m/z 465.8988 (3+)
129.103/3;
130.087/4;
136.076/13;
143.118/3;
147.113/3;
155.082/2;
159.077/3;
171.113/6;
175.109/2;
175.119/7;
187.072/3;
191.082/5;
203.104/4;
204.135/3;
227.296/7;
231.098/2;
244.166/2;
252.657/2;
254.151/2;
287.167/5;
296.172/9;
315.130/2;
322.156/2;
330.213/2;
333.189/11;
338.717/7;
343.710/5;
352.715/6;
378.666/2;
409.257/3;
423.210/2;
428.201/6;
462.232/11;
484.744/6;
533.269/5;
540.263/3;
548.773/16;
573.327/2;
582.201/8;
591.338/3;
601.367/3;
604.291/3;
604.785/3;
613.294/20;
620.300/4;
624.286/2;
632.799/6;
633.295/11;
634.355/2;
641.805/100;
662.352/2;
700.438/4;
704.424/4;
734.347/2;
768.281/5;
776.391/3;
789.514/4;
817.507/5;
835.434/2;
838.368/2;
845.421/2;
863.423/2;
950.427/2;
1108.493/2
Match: not identified
Observed mass: 1394.675 Da

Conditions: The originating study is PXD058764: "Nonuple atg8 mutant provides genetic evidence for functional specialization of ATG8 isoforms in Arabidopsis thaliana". The sample comes from Arabidopsis thaliana. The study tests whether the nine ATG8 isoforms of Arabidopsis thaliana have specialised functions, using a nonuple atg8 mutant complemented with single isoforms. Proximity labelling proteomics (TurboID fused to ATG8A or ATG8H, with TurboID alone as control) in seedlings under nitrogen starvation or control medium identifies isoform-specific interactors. Protease: trypsin. Spectra were recorded on Orbitrap Exploris 480 using HCD fragmentation.